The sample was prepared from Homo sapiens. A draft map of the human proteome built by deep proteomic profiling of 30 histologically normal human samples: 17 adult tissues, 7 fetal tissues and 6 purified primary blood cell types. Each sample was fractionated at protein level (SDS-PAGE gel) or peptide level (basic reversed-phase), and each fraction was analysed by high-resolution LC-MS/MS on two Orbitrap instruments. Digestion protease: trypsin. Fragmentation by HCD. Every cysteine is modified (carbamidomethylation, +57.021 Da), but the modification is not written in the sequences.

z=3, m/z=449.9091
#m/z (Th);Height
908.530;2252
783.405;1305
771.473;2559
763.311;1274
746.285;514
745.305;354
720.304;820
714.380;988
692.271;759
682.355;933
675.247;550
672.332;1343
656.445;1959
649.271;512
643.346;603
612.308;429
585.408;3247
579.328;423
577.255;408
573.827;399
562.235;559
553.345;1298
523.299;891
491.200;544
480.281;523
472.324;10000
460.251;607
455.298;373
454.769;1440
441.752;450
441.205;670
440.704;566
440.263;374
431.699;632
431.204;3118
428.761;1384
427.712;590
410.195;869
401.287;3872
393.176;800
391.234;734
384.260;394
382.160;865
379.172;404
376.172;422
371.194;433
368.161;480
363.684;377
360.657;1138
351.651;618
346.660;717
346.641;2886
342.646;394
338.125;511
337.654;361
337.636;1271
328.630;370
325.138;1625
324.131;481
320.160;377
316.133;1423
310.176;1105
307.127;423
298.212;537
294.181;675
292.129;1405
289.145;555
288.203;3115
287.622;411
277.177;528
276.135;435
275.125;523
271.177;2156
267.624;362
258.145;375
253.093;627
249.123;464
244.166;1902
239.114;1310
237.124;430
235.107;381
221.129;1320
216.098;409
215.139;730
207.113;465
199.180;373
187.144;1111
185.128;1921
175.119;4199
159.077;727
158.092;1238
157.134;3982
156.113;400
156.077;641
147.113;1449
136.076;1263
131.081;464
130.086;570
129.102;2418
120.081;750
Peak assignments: y1 at 175.119, y2 at 288.203, y3 at 401.287, y4 at 472.324, y5 at 585.408, y6 at 656.445, y7 at 771.473, y8 at 908.530, y8^2+ at 454.769, y9^2+ at 523.299, y10^2+ at 573.827, b6 at 692.271, b6^2+ at 346.641, b7 at 763.311, b7^2+ at 382.160, y1-17 at 158.092, y2-17 at 271.177, y3-17 at 384.260, y4-17 at 455.298, b6-18^2+ at 337.636, b7-18 at 745.305, internal AL-28 at 157.134, internal AL at 185.128, internal TH at 239.114, internal HD at 253.093, internal HH at 275.125, internal LAI at 298.212, internal HDA at 324.131, internal DALA at 371.194, internal THH at 376.172, internal THHD at 491.200
Suggested sequence: [+43.0058]-GTTHHDALAILR, almost certain
Chemical formula: C57H94N20O18
Precursor mass error: -0.0 ppm
Cleavages seen: 10 of 11
From protein: Pro-interleukin-16 (IL16, Q14005)
Species: Homo sapiens
Order not fixed by the main ion series: G1-T2